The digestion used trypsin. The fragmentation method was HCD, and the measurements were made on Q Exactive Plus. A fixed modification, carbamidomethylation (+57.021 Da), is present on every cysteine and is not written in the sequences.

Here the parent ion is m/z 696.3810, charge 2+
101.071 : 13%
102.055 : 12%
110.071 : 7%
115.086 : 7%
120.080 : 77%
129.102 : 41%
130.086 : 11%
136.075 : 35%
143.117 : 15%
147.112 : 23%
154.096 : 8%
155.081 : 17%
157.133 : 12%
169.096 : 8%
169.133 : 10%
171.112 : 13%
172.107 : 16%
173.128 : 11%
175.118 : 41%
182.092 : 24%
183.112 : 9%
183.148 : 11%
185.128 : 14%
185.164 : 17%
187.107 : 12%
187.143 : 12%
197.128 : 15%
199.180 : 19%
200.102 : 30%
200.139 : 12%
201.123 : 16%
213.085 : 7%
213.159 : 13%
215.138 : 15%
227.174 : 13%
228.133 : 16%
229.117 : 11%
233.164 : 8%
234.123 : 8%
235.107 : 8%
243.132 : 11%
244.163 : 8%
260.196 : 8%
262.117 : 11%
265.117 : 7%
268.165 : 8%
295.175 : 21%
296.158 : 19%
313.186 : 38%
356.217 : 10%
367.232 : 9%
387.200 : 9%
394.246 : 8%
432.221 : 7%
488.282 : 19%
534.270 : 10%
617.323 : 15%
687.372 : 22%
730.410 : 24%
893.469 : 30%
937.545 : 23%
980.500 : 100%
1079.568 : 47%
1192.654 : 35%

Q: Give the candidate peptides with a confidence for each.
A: QALVSYLEAIER [99%]

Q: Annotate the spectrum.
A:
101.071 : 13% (a1)
102.055 : 12% (imm. E)
110.071 : 7% (none)
115.086 : 7% (none)
120.080 : 77% (none)
129.102 : 41% (none)
130.086 : 11% (none)
136.075 : 35% (imm. Y)
143.117 : 15% (none)
147.112 : 23% (none)
154.096 : 8% (none)
155.081 : 17% (none)
157.133 : 12% (int. AL-CO)
169.096 : 8% (int. VS-H2O)
169.133 : 10% (none)
171.112 : 13% (none)
172.107 : 16% (a2)
173.128 : 11% (none)
175.118 : 41% (y1)
182.092 : 24% (b2-H2O)
183.112 : 9% (none)
183.148 : 11% (none)
185.128 : 14% (int. AL)
185.164 : 17% (int. LV-CO)
187.107 : 12% (int. VS)
187.143 : 12% (none)
197.128 : 15% (none)
199.180 : 19% (none)
200.102 : 30% (b2)
200.139 : 12% (none)
201.123 : 16% (none)
213.085 : 7% (none)
213.159 : 13% (int. LV)
215.138 : 15% (int. LE-CO)
227.174 : 13% (none)
228.133 : 16% (none)
229.117 : 11% (none)
233.164 : 8% (none)
234.123 : 8% (none)
235.107 : 8% (none)
243.132 : 11% (int. LE)
244.163 : 8% (none)
260.196 : 8% (none)
262.117 : 11% (none)
265.117 : 7% (none)
268.165 : 8% (none)
295.175 : 21% (b3-H2O)
296.158 : 19% (b3-NH3)
313.186 : 38% (b3)
356.217 : 10% (none)
367.232 : 9% (none)
387.200 : 9% (none)
394.246 : 8% (b4-H2O)
432.221 : 7% (none)
488.282 : 19% (y4)
534.270 : 10% (none)
617.323 : 15% (y5)
687.372 : 22% (precursor-H2O++)
730.410 : 24% (y6)
893.469 : 30% (y7)
937.545 : 23% (none)
980.500 : 100% (y8)
1079.568 : 47% (y9)
1192.654 : 35% (y10)

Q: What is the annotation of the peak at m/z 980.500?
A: m/z 980.500 corresponds to y8, i.e. the last 8 residues (SYLEAIER), charge 1+.